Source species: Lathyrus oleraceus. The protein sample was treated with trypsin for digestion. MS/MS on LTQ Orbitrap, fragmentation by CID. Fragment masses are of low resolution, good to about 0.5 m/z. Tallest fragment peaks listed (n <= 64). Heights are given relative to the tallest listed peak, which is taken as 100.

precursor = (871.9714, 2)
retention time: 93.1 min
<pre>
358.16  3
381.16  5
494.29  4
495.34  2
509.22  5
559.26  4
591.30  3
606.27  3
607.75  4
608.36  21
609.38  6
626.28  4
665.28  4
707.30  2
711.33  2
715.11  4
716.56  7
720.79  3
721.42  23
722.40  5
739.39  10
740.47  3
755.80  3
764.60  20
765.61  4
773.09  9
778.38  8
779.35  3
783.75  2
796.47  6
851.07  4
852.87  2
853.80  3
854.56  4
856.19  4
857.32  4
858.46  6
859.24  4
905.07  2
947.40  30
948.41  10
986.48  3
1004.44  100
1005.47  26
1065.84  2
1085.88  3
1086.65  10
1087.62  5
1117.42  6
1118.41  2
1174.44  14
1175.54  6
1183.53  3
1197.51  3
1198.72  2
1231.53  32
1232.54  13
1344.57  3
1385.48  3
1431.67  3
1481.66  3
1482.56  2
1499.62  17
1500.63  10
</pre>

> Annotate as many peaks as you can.
* 358.16 = y3
* 606.27 = y5
* 947.40 = y8
* 1004.44 = y9
* 1117.42 = y10
* 559.26 = y10++
* 1174.44 = y11
* 1231.53 = y12
* 1344.57 = y13
* 1431.67 = y14
* 773.09 = y15++
* 626.28 = b7
* 739.39 = b8
* 796.47 = b9
* 1499.62 = b15
* 986.48 = y9-H2O
* 381.16 = b4-H2O
* 494.29 = b5-H2O
* 608.36 = b7-H2O
* 778.38 = b9-H2O
* 1481.66 = b15-H2O
* 721.42 = b8-H2O or y6
* 609.38 = b7-H2O 13C
* 740.47 = b8 13C
* 779.35 = b9-H2O 13C
* 948.41 = y8 13C
* 1005.47 = y9 13C
* 1118.41 = y10 13C
* 1175.54 = y11 13C
* 1232.54 = y12 13C
* 1482.56 = b15-H2O 13C
* 1500.63 = b15 13C

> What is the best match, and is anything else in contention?
VVISIGGIGPEDTFNPK
Est. probability: 0.99